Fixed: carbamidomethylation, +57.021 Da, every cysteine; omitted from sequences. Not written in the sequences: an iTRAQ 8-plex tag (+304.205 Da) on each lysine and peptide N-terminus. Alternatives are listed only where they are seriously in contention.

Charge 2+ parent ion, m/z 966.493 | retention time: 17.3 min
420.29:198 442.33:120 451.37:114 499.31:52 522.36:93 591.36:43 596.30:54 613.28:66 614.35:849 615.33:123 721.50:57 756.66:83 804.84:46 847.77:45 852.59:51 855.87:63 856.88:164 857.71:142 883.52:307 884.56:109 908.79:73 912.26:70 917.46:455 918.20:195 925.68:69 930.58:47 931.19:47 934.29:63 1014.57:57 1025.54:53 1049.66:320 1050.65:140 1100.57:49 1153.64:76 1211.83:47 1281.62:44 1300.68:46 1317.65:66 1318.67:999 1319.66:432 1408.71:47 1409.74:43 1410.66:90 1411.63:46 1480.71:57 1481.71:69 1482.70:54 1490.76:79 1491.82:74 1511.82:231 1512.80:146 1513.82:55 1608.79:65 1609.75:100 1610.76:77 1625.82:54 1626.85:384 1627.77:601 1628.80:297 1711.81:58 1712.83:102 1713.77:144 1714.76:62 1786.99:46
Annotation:
y1+ +K	451.37
y2+ +A	522.36
y7+	1049.66
y10+ +PGD	1318.67
y12+ +GD	1490.76
b1+ +H	442.33
b2+ +G	499.31
b3+ +D	614.35
b6+ +PGD	883.52
b8+ +AA	1025.54
b9+ +Q	1153.64
b10+ +Q	1281.62
b11+ +E	1410.66
b12+ +A	1481.71
y10-H2O+	1300.68
b3-H2O+	596.30
b3+ iso1	615.33
b6+ iso1	884.56
y7+ iso1	1050.65
y10+ iso1	1319.66
b11+ iso1	1411.63
b12+ iso1	1482.70
y12+ iso1	1491.82
Proposed sequence: HGDPGDAAQQEAK
Match probability: 90%
Other possibilities: n/a
PTMs: only the fixed ones
Monoisotopic mass: 1930.9958 Da
Matched intensity: 48%
Bonds covered: 9 of 12
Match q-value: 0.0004
Protein: Programmed cell death protein 5 (rCG_53732, A6JAC4)
Residues: 21-33
Observed mass: 1930.971 Da

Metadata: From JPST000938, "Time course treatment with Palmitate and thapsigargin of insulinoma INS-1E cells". Source organism: Rattus rattus. Rat INS-1E insulinoma cells were treated with palmitate or thapsigargin over a time course (0, 4, 16, 24 h) in biological duplicate, each set labelled with iTRAQ 8-plex. The study maps the beta-cell proteome response to lipotoxicity and ER stress. Experimental condition: material: INS-1E insulinoma cells; strain: INS-1E. Cleaved with trypsin. The instrument in this experiment was LTQ Orbitrap Velos; ions were fragmented by CID. Fragments were measured at unit resolution, so match them within 0.5 m/z.